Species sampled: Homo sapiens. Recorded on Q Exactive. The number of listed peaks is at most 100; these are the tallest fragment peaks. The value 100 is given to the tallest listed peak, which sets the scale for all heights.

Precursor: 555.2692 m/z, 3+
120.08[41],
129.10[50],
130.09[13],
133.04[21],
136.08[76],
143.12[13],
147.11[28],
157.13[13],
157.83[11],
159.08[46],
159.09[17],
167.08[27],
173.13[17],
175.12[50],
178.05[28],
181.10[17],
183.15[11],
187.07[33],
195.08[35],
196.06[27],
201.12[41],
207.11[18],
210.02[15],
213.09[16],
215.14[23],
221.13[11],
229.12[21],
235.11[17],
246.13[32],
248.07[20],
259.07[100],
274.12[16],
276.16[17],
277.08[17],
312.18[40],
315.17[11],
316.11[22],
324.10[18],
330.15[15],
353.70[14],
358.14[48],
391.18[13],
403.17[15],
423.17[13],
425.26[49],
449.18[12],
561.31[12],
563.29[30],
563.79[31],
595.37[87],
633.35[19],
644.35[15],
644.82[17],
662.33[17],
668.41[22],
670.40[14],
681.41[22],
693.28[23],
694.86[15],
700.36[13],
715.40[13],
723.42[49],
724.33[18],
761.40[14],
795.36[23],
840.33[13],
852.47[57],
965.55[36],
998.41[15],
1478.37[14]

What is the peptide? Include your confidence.
1) EM[Oxidation]VYC[Carbamidomethyl]LEQGLIHR (confidence 0.99)

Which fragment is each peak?
y1+ at 175.12 | y2+ at 312.18 | y3+ at 425.26 | y5+ at 595.37 | y6+ at 723.42 | y7+ at 852.47 | y8+ at 965.55 | y9++ at 563.29 | y10++ at 644.82 | b2+ at 277.08 | y6-NH3++ at 353.70 | b2-CH4SO+ at 213.09 | b2-H2O+ at 259.07 | b3-H2O+ at 358.14 | internal-VYC[Carbamidomethyl] at 423.17 | imm(C(cam)) at 133.04 | imm(Y) at 136.08 | y9++ isotope at 563.79

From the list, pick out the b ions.
b2.

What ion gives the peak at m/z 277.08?
m/z 277.08 is b2+: the first 2 residues (EM), charge 1+.

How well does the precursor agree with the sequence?
The expected m/z is 555.2692, making the error 0.0 ppm.